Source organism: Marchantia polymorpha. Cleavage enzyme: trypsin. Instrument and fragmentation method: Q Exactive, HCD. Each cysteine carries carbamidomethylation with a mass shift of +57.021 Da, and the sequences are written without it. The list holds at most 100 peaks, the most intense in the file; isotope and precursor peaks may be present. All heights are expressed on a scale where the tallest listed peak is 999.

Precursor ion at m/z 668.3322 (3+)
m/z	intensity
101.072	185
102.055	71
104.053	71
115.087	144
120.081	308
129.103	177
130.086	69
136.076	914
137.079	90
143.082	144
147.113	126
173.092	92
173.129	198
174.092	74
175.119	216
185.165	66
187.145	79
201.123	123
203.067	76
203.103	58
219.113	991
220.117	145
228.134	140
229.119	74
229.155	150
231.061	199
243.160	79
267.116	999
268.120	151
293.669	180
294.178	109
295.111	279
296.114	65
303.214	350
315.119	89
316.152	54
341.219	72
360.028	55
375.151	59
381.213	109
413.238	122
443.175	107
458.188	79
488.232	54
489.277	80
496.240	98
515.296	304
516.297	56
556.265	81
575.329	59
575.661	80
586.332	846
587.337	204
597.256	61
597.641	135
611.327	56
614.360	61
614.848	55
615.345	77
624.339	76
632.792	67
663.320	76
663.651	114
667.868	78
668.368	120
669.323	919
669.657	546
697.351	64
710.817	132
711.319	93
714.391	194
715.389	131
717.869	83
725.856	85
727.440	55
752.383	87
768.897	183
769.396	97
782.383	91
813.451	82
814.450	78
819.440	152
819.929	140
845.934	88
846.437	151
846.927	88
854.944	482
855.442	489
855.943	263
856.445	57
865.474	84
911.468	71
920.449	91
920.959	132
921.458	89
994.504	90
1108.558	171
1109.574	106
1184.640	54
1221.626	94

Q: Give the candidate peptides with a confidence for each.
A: YMATSDLLNELQKDSFK
Certainty: 99%
Alternative assignments: none

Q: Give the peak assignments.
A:
imm(Q)	101.072
imm(E)	102.055
imm(M)	104.053
imm(F)	120.081
y1-H2O	129.103
y1-NH3	130.086
imm(Y)	136.076
imm(Y) iso1	137.079
y1	147.113
a2	267.116
a2 iso1	268.120
y2	294.178
b2	295.111
b2 iso1	296.114
int(SDL)	316.152
int(LLN)	341.219
int(ATSD)	375.151
y3	381.213
y4	496.240
y10++	611.327
y5	624.339
y6	752.383
y13++	768.897
y13++ iso1	769.396
y15-H2O++	845.934
y15-NH3++	846.437
y15++	854.944
y15++ iso1	855.442
y15++ iso2	855.943
y15++ iso3	856.445
y7	865.474
y16-H2O++	911.468
y16++	920.449
y8	994.504
y9	1108.558
y10	1221.626

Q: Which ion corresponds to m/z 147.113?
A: m/z 147.113 is assigned as y1, that is, the last residue (K), charge 1+.

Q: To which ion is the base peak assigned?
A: mz=267.116; ion=a2; description=the first 2 residues (YM), charge 1+, minus CO

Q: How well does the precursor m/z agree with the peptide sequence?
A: The calculated m/z equals 668.3312; accordingly, the error equals +1.5 ppm.